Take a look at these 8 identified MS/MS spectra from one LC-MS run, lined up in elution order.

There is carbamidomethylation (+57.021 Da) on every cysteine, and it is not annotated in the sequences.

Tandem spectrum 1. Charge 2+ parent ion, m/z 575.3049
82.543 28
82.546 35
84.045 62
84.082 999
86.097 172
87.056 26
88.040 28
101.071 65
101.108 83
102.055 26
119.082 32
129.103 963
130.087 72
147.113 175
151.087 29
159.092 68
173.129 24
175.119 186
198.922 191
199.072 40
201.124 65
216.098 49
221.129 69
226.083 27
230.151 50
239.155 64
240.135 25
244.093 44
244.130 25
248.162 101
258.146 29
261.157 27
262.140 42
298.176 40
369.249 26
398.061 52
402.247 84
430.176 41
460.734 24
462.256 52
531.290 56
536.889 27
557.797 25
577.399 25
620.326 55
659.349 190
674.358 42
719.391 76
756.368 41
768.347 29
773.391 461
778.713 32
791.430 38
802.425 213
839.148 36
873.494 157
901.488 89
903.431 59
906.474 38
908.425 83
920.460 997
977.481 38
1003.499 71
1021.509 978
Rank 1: KTFNQENLR (confidence 0.99)
Peak identities: 84.045 (E-H2O immonium) | 84.082 (K-NH3 immonium) | 86.097 (L/I immonium) | 87.056 (N immonium) | 101.071 (Q immonium) | 101.108 (a1) | 102.055 (E immonium) | 175.119 (y1) | 216.098 (internal EN-CO) | 226.083 (internal EN-H2O) | 230.151 (b2) | 244.093 (internal EN) | 402.247 (y3) | 460.734 (y7²⁺) | 531.290 (y4) | 659.349 (y5) | 756.368 (y6-NH3) | 773.391 (y6) | 903.431 (y7-NH3) | 920.460 (y7) | 1003.499 (y8-H2O) | 1021.509 (y8)

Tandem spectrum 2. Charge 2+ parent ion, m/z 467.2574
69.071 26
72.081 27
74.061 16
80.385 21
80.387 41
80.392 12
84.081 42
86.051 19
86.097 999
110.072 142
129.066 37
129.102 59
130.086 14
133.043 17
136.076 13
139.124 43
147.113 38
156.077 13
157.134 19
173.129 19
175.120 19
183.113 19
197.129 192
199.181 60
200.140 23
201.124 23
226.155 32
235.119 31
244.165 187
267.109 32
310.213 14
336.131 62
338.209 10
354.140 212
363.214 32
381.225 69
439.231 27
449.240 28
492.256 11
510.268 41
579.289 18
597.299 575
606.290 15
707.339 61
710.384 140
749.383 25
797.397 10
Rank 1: LLTACVEK (confidence 0.90)
Peak identities: 72.081 (V immonium) | 74.061 (T immonium) | 84.081 (K-NH3 immonium) | 86.097 (L/I immonium) | 129.102 (y1-H2O) | 130.086 (y1-NH3) | 133.043 (C(cam) immonium) | 147.113 (y1) | 199.181 (a2) | 310.213 (b3-H2O) | 606.290 (y5) | 707.339 (y6)

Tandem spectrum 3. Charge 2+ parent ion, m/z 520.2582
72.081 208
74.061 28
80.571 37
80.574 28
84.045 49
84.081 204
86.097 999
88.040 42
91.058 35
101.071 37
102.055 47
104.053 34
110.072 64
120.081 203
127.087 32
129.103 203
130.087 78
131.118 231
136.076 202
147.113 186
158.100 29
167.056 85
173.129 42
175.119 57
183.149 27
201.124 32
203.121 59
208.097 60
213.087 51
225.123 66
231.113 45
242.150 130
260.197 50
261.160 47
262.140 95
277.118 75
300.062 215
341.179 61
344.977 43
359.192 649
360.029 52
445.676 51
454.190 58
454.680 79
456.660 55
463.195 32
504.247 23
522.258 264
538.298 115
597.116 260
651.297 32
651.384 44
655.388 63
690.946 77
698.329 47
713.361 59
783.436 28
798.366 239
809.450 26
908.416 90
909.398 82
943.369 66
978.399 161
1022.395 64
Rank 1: LQFEYPDK (confidence 0.99)
Peak identities: 84.045 (E-H2O immonium) | 84.081 (K-NH3 immonium) | 86.097 (L/I immonium) | 88.040 (D immonium) | 101.071 (Q immonium) | 102.055 (E immonium) | 120.081 (F immonium) | 129.103 (y1-H2O) | 130.087 (y1-NH3) | 136.076 (Y immonium) | 147.113 (y1) | 213.087 (internal PD) | 225.123 (b2-NH3) | 242.150 (b2) | 262.140 (y2) | 277.118 (internal FE) | 341.179 (y3-H2O) | 359.192 (y3) | 504.247 (y4-H2O) | 522.258 (y4) | 651.297 (y5) | 798.366 (y6) | 908.416 (y7-H2O) | 909.398 (y7-NH3)

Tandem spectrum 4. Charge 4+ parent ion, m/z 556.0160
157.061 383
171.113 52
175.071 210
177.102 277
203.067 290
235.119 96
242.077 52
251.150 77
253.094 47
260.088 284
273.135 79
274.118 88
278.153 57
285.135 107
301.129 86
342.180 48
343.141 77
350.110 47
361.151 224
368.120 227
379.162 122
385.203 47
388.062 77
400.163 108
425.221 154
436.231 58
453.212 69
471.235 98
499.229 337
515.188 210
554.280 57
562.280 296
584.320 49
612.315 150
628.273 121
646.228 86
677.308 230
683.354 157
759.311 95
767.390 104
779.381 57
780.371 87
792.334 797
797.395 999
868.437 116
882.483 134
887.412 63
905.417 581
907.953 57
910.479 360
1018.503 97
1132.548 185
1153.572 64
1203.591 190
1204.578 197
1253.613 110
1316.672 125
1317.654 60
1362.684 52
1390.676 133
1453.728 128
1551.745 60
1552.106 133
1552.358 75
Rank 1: SDGFPTYHLANIIDDHFMK (confidence 0.99)
Peak identities: 175.071 (a2) | 203.067 (b2) | 242.077 (b3-H2O) | 260.088 (b3) | 278.153 (y2) | 368.120 (internal DDH) | 400.163 (internal DHF) | 425.221 (y3) | 436.231 (internal HLAN) | 453.212 (y7²⁺) | 499.229 (internal PTYH) | 515.188 (internal DDHF) | 562.280 (y4) | 612.315 (internal PTYHL) | 677.308 (y5) | 683.354 (internal PTYHLA) | 792.334 (y6) | 887.412 (y7-H2O) | 905.417 (y7) | 907.953 (y15²⁺) | 1018.503 (y8) | 1132.548 (y9) | 1203.591 (y10) | 1316.672 (y11) | 1453.728 (y12)

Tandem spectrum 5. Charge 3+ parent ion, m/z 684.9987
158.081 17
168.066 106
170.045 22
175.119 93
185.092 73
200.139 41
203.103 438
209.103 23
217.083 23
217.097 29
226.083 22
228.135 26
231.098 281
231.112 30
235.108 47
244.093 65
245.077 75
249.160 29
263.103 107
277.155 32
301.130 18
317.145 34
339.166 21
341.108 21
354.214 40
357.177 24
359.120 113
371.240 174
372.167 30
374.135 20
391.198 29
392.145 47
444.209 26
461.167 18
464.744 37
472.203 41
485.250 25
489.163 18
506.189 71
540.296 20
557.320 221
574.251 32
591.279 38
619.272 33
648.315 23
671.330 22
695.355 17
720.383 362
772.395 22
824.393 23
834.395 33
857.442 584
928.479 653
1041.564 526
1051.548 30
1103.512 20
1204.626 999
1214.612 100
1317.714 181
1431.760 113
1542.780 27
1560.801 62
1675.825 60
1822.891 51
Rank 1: TEFDENIYLAHYWPVR (confidence 0.99)
Peak identities: 175.119 (y1) | 200.139 (internal NI-CO) | 203.103 (a2) | 209.103 (internal AH) | 217.083 (internal DE-CO) | 226.083 (internal EN-H2O) | 228.135 (internal NI) | 231.098 (b2) | 235.108 (internal FD-CO) | 244.093 (internal EN) | 245.077 (internal DE) | 249.160 (internal IY-CO) | 263.103 (internal FD) | 277.155 (internal IY) | 301.130 (internal HY) | 339.166 (internal ENI-H2O) | 341.108 (internal DEN-H2O) | 354.214 (y3-NH3) | 357.177 (internal ENI) | 359.120 (internal DEN) | 371.240 (y3) | 372.167 (internal AHY) | 374.135 (internal EFD-H2O) | 391.198 (internal NIY) | 392.145 (internal EFD) | 464.744 (y7²⁺) | 472.203 (internal DENI) | 485.250 (internal YLAH) | 506.189 (internal FDEN) | 540.296 (y4-NH3) | 557.320 (y4) | 720.383 (y5) | 772.395 (y12-NH3²⁺) | 857.442 (y6) | 928.479 (y7) | 1041.564 (y8) | 1204.626 (y9) | 1317.714 (y10) | 1431.760 (y11) | 1542.780 (y12-H2O) | 1560.801 (y12) | 1675.825 (y13) | 1822.891 (y14)

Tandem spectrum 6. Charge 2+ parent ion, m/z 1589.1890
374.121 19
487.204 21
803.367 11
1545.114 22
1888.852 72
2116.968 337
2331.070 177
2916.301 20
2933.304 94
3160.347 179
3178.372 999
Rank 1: (+42.01)-SDEIMNDVDVEANIQENMREEEQGAGGR (confidence 0.90)
Peak identities: 374.121 (b3) | 487.204 (b4) | 803.367 (y8) | 1888.852 (y17) | 2116.968 (y19) | 2331.070 (y21) | 2916.301 (y26-NH3) | 2933.304 (y26)

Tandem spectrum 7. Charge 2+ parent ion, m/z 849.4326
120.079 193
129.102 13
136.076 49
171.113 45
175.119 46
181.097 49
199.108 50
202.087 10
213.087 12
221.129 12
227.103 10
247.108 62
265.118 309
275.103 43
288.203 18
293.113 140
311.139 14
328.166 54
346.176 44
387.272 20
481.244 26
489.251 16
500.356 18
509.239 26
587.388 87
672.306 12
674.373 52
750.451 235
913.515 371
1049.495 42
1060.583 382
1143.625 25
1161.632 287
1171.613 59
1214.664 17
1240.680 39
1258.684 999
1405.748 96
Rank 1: EYFPTFYYSLVLR (confidence 0.99)
Peak identities: 120.079 (F immonium) | 136.076 (Y immonium) | 171.113 (internal PT-CO) | 175.119 (y1) | 181.097 (internal PT-H2O) | 199.108 (internal PT) | 265.118 (a2) | 275.103 (b2-H2O) | 288.203 (y2) | 293.113 (b2) | 311.139 (internal YF) | 328.166 (internal FPT-H2O) | 346.176 (internal FPT) | 387.272 (y3) | 500.356 (y4) | 509.239 (internal YFPT) | 587.388 (y5) | 672.306 (internal PTFYY) | 750.451 (y6) | 913.515 (y7) | 1060.583 (y8) | 1143.625 (y9-H2O) | 1161.632 (y9) | 1240.680 (y10-H2O) | 1258.684 (y10) | 1405.748 (y11)

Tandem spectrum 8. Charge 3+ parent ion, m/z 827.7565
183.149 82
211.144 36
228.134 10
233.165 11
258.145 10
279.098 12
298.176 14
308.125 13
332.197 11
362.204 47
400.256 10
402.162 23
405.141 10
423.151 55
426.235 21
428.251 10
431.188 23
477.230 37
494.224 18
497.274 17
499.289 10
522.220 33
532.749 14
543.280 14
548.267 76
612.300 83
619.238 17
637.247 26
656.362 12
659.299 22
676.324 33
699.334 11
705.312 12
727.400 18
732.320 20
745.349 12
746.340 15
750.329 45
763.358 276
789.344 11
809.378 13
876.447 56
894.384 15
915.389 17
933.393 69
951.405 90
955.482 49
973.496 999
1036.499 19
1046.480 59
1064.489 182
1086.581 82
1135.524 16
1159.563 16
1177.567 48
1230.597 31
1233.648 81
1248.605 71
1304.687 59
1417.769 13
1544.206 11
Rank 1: SGYDVDLGSGIIAFLPISQADSQK (confidence 0.99)
Peak identities: 183.149 (internal LP-CO) | 211.144 (internal LP) | 258.145 (y2-NH3) | 279.098 (internal YD) | 298.176 (internal PIS) | 308.125 (b3) | 332.197 (internal IAF) | 362.204 (y3) | 402.162 (internal SQAD) | 405.141 (b4-H2O) | 423.151 (b4) | 426.235 (internal PISQ) | 477.230 (y4) | 494.224 (a5) | 497.274 (internal PISQA) | 522.220 (b5) | 548.267 (y5) | 612.300 (internal PISQAD) | 619.238 (b6-H2O) | 637.247 (b6) | 659.299 (y6-NH3) | 676.324 (y6) | 732.320 (b7-H2O) | 745.349 (y7-H2O) | 750.329 (b7) | 763.358 (y7) | 789.344 (b8-H2O) | 876.447 (y8) | 894.384 (b9) | 933.393 (b10-H2O) | 951.405 (b10) | 955.482 (y9-H2O) | 973.496 (y9) | 1036.499 (a11) | 1046.480 (b11-H2O) | 1064.489 (b11) | 1086.581 (y10) | 1159.563 (b12-H2O) | 1177.567 (b12) | 1230.597 (b13-H2O) | 1233.648 (y11) | 1248.605 (b13) | 1304.687 (y12) | 1417.769 (y13)

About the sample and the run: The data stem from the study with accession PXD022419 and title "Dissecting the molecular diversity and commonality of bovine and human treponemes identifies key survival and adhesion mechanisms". Protease for the digest: trypsin. The mass spectrometer used for acquisition was Q Exactive.